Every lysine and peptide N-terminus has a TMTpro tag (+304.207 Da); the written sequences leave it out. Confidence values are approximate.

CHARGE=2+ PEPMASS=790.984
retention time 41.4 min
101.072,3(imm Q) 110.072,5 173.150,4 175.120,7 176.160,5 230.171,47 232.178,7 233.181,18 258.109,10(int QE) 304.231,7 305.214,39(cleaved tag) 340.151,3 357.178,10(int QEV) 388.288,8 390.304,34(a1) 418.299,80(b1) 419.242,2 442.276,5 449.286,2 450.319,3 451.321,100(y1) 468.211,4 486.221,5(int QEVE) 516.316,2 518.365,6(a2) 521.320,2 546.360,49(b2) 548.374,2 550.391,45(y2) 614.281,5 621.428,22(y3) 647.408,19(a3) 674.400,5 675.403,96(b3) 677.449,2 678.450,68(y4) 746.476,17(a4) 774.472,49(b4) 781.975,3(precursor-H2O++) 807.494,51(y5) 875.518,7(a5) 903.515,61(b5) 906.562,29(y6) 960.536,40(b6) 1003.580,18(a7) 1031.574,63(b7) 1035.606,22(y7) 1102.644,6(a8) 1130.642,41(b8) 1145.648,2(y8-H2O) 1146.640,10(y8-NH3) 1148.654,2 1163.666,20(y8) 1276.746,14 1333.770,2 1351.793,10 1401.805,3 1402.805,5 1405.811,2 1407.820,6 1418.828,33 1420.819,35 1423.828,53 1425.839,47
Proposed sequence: LQEVEGAVK 99%
Molecular formula: C58[13C]14H123N13[15N]4O21 | Theoretical neutral mass: 1579.9431 Da | Taxon: Mus musculus | Neutral mass: 1579.953 Da

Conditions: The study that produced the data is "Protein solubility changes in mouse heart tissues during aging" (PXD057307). Sample source (organism): Mus musculus. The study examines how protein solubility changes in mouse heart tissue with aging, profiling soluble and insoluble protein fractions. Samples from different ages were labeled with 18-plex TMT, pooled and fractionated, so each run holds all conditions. The sample: material: heart tissue; fraction: 31. Protease for the digest: trypsin. Note that the data were acquired on Q Exactive HF with HCD fragmentation.